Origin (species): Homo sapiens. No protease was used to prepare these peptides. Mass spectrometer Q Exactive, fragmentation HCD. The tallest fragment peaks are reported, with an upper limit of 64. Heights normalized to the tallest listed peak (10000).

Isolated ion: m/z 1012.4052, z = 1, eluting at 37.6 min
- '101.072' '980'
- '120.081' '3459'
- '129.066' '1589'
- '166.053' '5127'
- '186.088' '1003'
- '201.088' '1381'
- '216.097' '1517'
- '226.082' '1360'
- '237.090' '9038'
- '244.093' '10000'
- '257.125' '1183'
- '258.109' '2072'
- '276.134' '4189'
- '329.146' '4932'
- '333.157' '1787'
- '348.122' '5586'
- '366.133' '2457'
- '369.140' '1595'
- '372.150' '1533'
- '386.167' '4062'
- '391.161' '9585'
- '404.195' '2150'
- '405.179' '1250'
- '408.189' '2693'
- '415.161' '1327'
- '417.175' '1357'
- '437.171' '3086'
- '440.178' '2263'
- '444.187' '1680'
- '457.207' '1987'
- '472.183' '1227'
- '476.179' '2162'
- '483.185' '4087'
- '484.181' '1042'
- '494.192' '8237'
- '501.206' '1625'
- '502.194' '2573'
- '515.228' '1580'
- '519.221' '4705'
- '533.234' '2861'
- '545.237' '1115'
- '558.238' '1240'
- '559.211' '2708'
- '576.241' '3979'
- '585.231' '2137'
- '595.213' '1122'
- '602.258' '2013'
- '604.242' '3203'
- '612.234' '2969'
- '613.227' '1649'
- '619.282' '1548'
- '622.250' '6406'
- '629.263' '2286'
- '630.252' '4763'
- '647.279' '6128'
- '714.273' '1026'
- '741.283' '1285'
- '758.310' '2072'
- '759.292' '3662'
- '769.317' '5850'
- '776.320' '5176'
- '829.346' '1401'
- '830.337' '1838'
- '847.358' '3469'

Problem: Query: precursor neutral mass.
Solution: 1011.398 Da, calculated as (m/z − 1.00728) × 1.

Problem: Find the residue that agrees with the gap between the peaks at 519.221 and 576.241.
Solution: The observed gap, 57.020, agrees with the residue mass of glycine (G), 57.021.

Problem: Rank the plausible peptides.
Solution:
1. NEFQGAEAM(ox) - high, 99%

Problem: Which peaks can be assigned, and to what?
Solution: 166.053 (y1); 237.090 (y2); 366.133 (y3); 437.171 (y4); 494.192 (y5); 622.250 (y6); 769.317 (y7); 244.093 (b2); 391.161 (b3); 519.221 (b4); 576.241 (b5); 647.279 (b6); 776.320 (b7); 847.358 (b8); 348.122 (y3-H2O); 476.179 (y5-H2O); 604.242 (y6-H2O); 501.206 (b4-H2O); 502.194 (b4-NH3); 559.211 (b5-NH3); 629.263 (b6-H2O); 630.252 (b6-NH3); 758.310 (b7-H2O); 759.292 (b7-NH3); 829.346 (b8-H2O); 830.337 (b8-NH3); 216.097 (a2); 619.282 (a6); 129.066 (int(GA)); 186.088 (int(QG)); 201.088 (int(AE)); 257.125 (int(QGA)); 258.109 (int(GAE)); 276.134 (int(FQ)); 329.146 (int(GAEA)); 333.157 (int(FQG)); 386.167 (int(QGAE)); 404.195 (int(FQGA)); 405.179 (int(EFQ)); 101.072 (imm Q); 120.081 (imm F)

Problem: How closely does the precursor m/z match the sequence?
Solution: The m/z should be 1012.4040 in theory, so the error is +1.1 ppm.